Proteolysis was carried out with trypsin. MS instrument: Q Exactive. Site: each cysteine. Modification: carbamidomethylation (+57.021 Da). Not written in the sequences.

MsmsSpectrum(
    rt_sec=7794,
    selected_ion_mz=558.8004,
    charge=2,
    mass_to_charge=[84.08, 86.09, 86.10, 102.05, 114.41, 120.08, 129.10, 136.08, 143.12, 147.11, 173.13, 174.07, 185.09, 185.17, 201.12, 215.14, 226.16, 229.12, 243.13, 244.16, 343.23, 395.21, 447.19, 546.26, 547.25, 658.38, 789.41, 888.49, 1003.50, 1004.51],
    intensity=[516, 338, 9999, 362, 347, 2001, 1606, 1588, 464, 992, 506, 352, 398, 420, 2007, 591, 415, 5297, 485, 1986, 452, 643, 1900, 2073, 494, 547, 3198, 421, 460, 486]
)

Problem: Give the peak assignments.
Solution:
- 84.08: immonium K-NH3
- 86.10: immonium L/I
- 120.08: immonium F
- 129.10: y1-H2O
- 147.11: y1
- 185.09: internal-PS
- 201.12: a2
- 226.16: y2-H2O
- 229.12: b2
- 244.16: y2
- 343.23: y3
- 395.21: y7^2+
- 447.19: internal-PSFD
- 546.26: internal-PSFDV
- 789.41: y7
- 1003.50: y9
- 1004.51: y9 13C

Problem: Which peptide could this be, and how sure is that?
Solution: IDVPSFDVPK
Probability correct: 99%

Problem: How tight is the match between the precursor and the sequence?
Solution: Computed m/z 558.8004, giving 0.0 ppm error.

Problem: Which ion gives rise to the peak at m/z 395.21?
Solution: m/z 395.21 is y7^2+: the last 7 residues (PSFDVPK), charge 2+.

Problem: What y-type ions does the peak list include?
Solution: y1, y2, y3, y7 and y9.